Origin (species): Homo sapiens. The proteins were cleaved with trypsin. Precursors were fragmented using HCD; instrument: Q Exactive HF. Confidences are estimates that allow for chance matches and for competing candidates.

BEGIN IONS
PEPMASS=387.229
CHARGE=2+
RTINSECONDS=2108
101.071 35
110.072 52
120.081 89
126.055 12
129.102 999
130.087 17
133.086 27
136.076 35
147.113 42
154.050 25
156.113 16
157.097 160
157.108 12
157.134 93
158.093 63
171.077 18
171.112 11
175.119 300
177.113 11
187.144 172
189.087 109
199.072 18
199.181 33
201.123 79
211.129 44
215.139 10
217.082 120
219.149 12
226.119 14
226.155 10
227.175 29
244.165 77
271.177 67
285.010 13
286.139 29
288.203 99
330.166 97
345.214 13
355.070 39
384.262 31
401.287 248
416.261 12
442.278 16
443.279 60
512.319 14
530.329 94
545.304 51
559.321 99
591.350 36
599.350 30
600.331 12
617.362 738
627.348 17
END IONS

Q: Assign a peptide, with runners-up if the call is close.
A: GVSELLR
Probability correct: 0.99
Alternative assignments: nothing close

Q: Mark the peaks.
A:
129.102 a(2)
157.097 b(2)
157.108 y(1)-H2O
158.093 y(1)-NH3
175.119 y(1)
189.087 int SE-CO
199.072 int SE-H2O
199.181 int LL-CO
217.082 int SE
226.119 b(3)-H2O
227.175 int LL
271.177 y(2)-NH3
288.203 y(2)
330.166 int SEL
384.262 y(3)-NH3
401.287 y(3)
512.319 y(4)-H2O
530.329 y(4)
600.331 y(5)-NH3
617.362 y(5)

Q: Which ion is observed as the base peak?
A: What appears at m/z 129.102 is a(2), namely the first 2 residues (GV), charge 1+, minus CO.

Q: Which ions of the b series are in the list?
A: b2.

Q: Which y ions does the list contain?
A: y1, y2, y3, y4 and y5.